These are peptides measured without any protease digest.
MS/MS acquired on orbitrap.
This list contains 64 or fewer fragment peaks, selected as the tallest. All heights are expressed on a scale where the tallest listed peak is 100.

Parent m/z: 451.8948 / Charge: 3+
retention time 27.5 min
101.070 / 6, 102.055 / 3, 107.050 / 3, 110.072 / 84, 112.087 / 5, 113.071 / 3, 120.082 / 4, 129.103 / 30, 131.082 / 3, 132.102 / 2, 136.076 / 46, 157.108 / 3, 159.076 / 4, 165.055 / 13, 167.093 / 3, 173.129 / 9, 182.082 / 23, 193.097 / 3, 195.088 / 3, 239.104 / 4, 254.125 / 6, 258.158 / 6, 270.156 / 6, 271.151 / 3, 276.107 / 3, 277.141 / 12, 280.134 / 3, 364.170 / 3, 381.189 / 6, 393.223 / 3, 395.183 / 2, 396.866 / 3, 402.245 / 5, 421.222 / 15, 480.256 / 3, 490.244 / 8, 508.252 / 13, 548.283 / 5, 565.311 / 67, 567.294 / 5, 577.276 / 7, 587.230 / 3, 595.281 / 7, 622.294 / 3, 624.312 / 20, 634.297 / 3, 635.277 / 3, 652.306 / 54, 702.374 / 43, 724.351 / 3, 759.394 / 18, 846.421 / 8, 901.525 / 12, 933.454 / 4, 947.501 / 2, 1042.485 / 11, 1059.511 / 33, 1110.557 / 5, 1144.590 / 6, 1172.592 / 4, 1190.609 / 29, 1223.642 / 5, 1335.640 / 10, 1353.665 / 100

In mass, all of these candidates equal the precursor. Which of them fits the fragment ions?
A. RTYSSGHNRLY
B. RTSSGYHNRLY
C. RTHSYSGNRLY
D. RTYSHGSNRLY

The answer is RTYSSGHNRLY, option A. Count of matched b and y ions: 14 for A, 8 for B, 6 for C and 10 for D.

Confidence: 99%
Peak labels: 1353.67 parent, 110.07 H immonium, 565.31 y4, 652.31 b6, 136.08 Y immonium, 702.37 y5, 1059.51 b9, 182.08 y1, 624.31 a6, 759.39 y6, 421.22 b3, 508.25 b4, 1042.49 b9-NH3, 846.42 y7, 490.24 b4-H2O, 577.28 b5-H2O, 595.28 b5, 258.16 b2, 567.29 a5, 548.28 y4-NH3, 112.09 R-NH3 immonium, 1172.59 b10, 933.45 y8, 480.26 a4, 635.28 b6-NH3, 195.09 int(GH), 634.30 b6-H2O, 271.15 int(NR), 393.22 a3, 167.09 int(GH-CO), 395.18 b7++